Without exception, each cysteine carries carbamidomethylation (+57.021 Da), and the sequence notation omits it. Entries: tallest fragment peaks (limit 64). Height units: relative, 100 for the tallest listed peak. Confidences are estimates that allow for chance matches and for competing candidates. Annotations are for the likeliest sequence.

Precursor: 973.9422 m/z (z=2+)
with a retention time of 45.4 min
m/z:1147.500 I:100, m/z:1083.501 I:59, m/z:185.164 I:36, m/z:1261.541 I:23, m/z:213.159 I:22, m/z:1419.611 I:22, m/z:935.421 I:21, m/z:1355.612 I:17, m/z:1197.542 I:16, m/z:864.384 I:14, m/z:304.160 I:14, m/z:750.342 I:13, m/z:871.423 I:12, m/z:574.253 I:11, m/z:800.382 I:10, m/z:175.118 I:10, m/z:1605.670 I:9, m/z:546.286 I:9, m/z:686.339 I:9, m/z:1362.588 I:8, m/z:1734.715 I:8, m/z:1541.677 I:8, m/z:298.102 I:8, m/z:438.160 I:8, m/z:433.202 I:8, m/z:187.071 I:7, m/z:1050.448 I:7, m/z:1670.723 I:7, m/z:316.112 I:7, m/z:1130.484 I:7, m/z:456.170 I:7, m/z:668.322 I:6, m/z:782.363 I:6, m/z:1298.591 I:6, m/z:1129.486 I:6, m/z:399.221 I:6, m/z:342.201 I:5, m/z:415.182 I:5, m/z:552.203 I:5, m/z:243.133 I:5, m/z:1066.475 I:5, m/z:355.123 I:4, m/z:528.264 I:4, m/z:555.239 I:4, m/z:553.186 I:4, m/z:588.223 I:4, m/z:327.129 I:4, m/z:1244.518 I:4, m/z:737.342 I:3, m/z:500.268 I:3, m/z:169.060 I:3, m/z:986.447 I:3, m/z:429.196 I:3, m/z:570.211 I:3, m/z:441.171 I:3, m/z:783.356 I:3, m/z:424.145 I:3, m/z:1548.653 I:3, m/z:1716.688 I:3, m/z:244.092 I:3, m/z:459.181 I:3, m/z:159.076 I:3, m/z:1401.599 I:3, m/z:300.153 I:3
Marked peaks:
175.12: y1
304.16: y2
433.20: y3
546.29: y4
750.34: y6
864.38: y7
935.42: y8
1050.45: y9
1147.50: y10
574.25: y10^2+
1261.54: y11
1362.59: y12
1419.61: y13
1548.65: y14
1605.67: y15
1734.72: y16
213.16: b2
342.20: b3
399.22: b4
528.26: b5
686.34: b7
800.38: b8
1197.54: b12
1401.60: b14
871.42: y8-64
986.45: y9-64
1083.50: y10-64
1129.49: y10-18
1244.52: y11-17
1298.59: y12-64
1355.61: y13-64
1541.68: y15-64
1670.72: y16-64
668.32: b7-18
782.36: b8-18
783.36: b8-17
185.16: a2
500.27: a5
159.08: int. GT
169.06: int. EG-18
187.07: int. EG
243.13: int. IE
244.09: int. GEG
298.10: int. EGE-18
300.15: int. IEG
316.11: int. EGE
327.13: int. NPD
429.20: int. IEGE
1130.48: y10-18 isotope
Rank 1: VIEGEGTNPDANGM[Oxidation]LEER [0.99]
PTMs: oxidation on M14
Calculated monoisotopic mass: 1945.8687 Da
Precursor error: +0.6 ppm
Bond coverage: 15 of 17
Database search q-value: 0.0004
Source protein: Kinesin-like protein unc-104 (B6RJZ4)
Order taken from the database: V1-I2, G13-M14

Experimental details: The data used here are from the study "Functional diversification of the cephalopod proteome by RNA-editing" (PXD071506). The study's record names Homo sapiens and Doryteuthis pealeii. Cleaved with trypsin. For these measurements the instrument was Orbitrap Exploris 480 and fragmentation was done by HCD.